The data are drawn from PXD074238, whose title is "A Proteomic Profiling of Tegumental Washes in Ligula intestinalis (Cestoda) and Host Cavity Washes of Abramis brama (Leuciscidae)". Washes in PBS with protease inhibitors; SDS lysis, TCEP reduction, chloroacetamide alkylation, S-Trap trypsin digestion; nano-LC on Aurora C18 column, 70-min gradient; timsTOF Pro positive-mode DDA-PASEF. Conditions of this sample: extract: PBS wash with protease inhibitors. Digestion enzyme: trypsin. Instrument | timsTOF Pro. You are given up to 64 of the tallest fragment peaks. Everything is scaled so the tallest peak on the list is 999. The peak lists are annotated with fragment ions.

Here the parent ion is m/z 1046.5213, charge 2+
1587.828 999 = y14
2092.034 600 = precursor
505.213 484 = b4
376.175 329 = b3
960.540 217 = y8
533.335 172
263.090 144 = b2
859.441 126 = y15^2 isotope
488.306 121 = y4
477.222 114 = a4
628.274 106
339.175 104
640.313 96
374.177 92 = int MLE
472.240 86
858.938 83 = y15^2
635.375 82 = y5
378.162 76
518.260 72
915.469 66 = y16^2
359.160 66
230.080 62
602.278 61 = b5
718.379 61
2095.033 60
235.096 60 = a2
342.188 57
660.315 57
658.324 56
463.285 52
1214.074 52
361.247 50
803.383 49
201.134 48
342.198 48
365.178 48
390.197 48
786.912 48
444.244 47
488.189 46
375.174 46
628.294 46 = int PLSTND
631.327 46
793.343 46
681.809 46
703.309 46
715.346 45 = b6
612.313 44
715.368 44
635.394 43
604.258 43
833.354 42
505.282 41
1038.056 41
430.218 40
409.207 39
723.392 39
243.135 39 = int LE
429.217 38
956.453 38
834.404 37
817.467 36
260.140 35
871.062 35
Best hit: MMLEPLSTNDPEVFDIIK
Match confidence: highly likely
Modifications: none
Formula: C93H150N20O30S2
Calculated mass: 2091.0268 Da
Error: +0.6 ppm
Intensity explained: 59%
Backbone bonds with an ion: 8 of 17
Observed mass: 2091.028 Da
Order not shown by the fragments: S7-D10, P11-V13, D15-K18